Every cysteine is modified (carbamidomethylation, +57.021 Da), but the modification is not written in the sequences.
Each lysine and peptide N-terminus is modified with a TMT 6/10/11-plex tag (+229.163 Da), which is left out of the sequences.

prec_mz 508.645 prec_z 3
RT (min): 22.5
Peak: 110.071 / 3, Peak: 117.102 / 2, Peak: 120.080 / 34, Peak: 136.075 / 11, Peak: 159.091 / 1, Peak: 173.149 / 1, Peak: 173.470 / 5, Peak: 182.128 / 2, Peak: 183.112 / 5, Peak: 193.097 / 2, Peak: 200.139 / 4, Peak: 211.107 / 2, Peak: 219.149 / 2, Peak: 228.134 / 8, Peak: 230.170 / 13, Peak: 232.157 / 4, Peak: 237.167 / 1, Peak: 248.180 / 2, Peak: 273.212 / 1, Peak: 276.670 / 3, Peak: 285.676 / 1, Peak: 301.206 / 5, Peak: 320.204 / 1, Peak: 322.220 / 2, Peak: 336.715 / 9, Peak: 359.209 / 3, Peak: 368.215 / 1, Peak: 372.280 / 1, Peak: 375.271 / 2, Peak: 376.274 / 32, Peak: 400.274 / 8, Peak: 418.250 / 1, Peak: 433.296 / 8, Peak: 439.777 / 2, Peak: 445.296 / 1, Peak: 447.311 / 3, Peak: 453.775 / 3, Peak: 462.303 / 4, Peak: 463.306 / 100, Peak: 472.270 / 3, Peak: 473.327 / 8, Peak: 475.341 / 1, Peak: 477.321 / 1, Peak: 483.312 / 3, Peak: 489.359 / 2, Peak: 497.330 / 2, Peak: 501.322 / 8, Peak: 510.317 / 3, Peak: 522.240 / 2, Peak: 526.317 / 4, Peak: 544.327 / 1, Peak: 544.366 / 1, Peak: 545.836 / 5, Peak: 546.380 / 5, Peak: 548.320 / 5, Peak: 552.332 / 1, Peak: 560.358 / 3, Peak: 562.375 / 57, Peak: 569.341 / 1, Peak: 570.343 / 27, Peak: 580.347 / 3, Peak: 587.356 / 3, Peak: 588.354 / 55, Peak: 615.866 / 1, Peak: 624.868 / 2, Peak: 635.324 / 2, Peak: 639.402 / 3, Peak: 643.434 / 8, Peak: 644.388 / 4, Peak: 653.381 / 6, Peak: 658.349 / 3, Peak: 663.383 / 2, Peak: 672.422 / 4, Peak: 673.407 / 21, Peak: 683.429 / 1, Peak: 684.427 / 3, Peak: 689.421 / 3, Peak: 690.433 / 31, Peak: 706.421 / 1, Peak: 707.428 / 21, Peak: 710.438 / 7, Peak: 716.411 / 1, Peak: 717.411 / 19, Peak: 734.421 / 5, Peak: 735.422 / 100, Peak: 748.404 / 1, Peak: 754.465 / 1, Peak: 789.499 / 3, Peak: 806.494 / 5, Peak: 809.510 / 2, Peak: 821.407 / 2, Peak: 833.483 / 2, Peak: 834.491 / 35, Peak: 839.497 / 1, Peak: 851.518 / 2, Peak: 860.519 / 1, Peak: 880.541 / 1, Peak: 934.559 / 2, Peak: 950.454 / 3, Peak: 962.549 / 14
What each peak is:
ion	m/z
y1	376.274
y2	463.306
y2++	232.157
y3	562.375
y4	690.433
y5	789.499
b1	301.206
b2	400.274
b3	501.322
b4	588.354
b5	735.422
b6	834.491
b7	962.549
y2-H2O	445.296
y3-H2O	544.366
y4-H2O	672.422
y4-NH3	673.407
y4-H2O++	336.715
b3-H2O	483.312
b4-H2O	570.343
b5-H2O	717.411
a1	273.212
a2	372.280
a3	473.327
a4	560.358
a5	707.428
a6	806.494
a7	934.559
int. VQ-CO	200.139
int. VQ	228.134
immonium F	120.080
cleaved tag	230.170
Likeliest peptide: AVTSFVQVSK
Confidence: almost certain
Alternative assignments: none in contention
Modified residues: only the fixed ones
Theoretical neutral mass: 1522.9125 Da
Cleavages seen: 9 of 9
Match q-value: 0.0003
Protein: 5'-nucleotidase-like protein (CTHT_0072030, G0SFT2)
Residues: 449-458
Species: Chaetomium thermophilum

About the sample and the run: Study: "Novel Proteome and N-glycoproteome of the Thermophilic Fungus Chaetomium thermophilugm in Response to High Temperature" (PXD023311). Biological source: Thermochaetoides thermophila. Sample conditions: strain: CGMCC 3.17990; material: mycelium; medium: CCM medium; time: 3 days growth; temperature: 30, 50 and 55 °C mixed in one TMT set; fraction: 7. The proteins were cleaved with trypsin. Mass spectrometer: Q Exactive Plus. Fragmentation method: HCD.